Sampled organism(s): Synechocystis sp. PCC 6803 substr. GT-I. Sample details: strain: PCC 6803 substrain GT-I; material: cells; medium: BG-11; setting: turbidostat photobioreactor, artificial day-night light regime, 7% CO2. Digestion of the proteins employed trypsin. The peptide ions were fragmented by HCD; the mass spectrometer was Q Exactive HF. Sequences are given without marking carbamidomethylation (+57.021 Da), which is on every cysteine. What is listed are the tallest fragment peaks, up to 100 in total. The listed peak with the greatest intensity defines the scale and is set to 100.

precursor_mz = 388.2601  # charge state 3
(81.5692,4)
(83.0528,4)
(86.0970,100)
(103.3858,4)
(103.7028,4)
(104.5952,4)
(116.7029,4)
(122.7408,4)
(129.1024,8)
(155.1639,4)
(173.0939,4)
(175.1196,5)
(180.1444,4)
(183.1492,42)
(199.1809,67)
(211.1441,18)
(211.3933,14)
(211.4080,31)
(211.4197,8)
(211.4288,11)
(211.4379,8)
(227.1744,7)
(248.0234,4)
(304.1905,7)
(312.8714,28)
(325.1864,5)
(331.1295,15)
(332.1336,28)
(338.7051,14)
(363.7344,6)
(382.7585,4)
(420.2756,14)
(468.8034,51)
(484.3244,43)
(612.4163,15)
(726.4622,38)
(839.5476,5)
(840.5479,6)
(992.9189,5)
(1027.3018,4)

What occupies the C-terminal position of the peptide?
Arginine [R].

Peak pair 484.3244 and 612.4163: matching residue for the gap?
Difference 128.0919, in line with lysine (K) (residue mass 128.0950).

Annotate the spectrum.
175.12 -> y1, 484.32 -> y4, 612.42 -> y5, 726.46 -> y6, 363.73 -> y6^2, 839.55 -> y7, 420.28 -> y7^2, 468.80 -> y8^2, 312.87 -> y8^3, 227.17 -> b2, 199.18 -> a2, 183.15 -> IP-CO internal, 211.14 -> IP internal, 325.19 -> PLN internal, 86.10 -> L/I immonium, 840.55 -> y7 iso1

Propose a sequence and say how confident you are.
LIPLNKPLVR
ID confidence: 0.99
Alternatives: n/a